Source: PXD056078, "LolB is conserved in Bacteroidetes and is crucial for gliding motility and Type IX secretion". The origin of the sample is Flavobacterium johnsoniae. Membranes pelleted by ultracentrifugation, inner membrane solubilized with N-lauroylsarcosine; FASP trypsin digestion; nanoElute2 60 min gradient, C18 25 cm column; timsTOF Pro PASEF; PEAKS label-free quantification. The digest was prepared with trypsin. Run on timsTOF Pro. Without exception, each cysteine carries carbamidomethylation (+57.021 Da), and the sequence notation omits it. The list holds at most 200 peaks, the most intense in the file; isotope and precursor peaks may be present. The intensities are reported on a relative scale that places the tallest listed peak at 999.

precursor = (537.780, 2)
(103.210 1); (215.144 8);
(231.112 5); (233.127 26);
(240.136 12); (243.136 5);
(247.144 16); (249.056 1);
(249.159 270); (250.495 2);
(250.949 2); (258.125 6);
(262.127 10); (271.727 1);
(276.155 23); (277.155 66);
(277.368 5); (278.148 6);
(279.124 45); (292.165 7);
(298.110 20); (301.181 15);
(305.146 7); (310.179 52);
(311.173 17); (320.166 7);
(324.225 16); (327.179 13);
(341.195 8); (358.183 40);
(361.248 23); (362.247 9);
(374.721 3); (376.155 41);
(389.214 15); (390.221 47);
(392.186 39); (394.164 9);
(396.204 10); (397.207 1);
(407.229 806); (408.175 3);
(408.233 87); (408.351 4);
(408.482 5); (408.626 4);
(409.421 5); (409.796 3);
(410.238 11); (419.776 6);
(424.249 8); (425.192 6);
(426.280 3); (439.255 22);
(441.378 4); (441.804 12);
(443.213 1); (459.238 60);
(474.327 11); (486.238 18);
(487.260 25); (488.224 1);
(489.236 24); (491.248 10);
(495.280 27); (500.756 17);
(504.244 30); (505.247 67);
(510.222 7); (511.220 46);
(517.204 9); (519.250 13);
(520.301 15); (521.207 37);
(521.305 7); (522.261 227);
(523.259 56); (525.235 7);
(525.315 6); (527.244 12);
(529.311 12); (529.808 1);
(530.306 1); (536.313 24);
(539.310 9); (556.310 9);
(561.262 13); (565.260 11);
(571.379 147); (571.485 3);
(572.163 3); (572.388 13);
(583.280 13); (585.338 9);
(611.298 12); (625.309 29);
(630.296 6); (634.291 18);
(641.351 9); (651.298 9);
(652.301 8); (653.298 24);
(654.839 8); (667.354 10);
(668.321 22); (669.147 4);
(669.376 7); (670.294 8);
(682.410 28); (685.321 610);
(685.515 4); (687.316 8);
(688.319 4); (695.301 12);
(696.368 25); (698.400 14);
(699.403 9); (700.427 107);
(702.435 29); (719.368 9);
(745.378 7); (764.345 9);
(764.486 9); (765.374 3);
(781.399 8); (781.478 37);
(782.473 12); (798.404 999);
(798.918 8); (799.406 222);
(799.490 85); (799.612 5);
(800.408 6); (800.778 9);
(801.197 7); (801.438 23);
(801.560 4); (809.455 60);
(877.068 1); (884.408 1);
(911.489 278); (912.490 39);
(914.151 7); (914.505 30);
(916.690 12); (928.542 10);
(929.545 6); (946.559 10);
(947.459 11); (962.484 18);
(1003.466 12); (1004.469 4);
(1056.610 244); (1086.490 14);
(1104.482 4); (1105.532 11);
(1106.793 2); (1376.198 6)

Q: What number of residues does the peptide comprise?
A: It contains 8 residues.

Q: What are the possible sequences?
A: YLIYDPYK, 99%

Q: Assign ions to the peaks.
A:
249.159: a2
277.155: b2
292.165: y2-H2O
310.179: y2
407.229: y3
408.233: y3 13C
489.236: internal-IYDP
504.244: y4-H2O
522.261: y4
685.321: y5
798.404: y6
799.406: y6 13C
800.408: y6 13C2
911.489: y7
912.490: y7 13C
Looks chimeric with: QFVEPLITK/2 at m/z 537.81, with y3 361.248, y4 474.327, y5 571.379, y6 700.427, y7 799.490, y8 946.559